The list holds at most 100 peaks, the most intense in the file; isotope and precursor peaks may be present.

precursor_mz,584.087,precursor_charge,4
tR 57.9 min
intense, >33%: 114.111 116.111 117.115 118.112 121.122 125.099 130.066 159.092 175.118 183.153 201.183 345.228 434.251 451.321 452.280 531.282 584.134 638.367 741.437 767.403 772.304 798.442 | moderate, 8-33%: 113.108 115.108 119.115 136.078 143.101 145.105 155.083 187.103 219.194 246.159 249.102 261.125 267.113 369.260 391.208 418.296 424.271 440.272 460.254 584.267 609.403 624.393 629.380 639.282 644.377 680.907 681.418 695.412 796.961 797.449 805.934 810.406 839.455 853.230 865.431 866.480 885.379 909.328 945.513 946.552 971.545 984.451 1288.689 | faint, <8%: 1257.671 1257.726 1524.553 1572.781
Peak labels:
175.118  y1
246.159  y2
345.228  y3
460.254  y4
531.282  y5
644.377  y6
741.437  y7
798.442  y8
945.513  y9
434.251  b1
638.367  b9^2
796.961  b12^2
391.208  y8-17^2
1257.726  b9-18
113.108  tag reporter
114.111  tag reporter
115.108  tag reporter
116.111  tag reporter
117.115  tag reporter
118.112  tag reporter
119.115  tag reporter
121.122  tag reporter
Proposed sequence: [iTRAQ8plex]-EAGFLRPVTIFGPIADVAR (very high)
Elemental formula: C101[13C]7H173N28[15N]O28; Explained intensity: 43%; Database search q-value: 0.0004; Taxon: Homo sapiens; Measured neutral mass: 2332.319 Da; Order not fixed by the main ion series: A2-T9

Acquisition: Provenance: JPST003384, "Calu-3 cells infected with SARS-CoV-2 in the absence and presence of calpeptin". Sample species: Homo sapiens. The sample: strain: Calu-3; material: cells. The sample was digested using trypsin. Spectra were acquired on TripleTOF 5600.